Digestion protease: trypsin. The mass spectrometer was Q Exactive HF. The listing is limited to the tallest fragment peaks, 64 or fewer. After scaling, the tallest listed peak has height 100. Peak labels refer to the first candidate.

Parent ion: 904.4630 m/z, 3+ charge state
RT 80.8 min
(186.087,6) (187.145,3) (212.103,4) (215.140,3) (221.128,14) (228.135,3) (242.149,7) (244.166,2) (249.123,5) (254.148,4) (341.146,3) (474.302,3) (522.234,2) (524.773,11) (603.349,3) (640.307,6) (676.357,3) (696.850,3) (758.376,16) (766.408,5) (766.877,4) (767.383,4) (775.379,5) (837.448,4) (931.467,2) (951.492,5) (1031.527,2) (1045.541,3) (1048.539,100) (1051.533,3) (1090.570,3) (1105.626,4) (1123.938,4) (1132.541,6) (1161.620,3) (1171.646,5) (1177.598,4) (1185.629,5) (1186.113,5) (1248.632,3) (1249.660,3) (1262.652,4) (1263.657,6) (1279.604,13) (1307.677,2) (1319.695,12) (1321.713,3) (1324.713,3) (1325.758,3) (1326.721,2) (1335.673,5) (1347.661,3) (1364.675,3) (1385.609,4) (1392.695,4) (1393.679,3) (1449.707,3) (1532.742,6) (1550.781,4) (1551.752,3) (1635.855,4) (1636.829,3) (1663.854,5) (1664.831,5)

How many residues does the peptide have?
25 residues long.

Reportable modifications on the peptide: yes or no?
Nope.

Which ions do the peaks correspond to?
1048.54: y9
758.38: b7
1279.60: b12
1319.70: y12
524.77: y9 2+
1263.66: y23 2+
1532.74: b15-H2O
1132.54: b11
186.09: b2
640.31: b12 2+
1663.85: b16
951.49: y8
766.41: y6
1262.65: y11
767.38: b15-NH3 2+
1635.86: a16
837.45: y7
1392.70: b13
766.88: b15-H2O 2+
1550.78: b15
212.10: internal-PN
1161.62: y10
603.35: y5
215.14: internal-TI
1449.71: b14
474.30: y4
696.85: b13 2+
187.15: internal-TI-CO
1031.53: y9-NH3
522.23: internal-PGGYF

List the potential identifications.
NASESLRPGGYFIGTIPNAYELVSR (99%)

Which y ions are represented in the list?
y4, y5, y6, y7, y8, y9, y10, y11, y12 and y23.

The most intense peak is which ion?
The signal at m/z 1048.539 is annotated y9: the last 9 residues (PNAYELVSR), charge 1+.

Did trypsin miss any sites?
No.

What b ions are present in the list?
b2, b7, b11, b12, b13, b14, b15 and b16.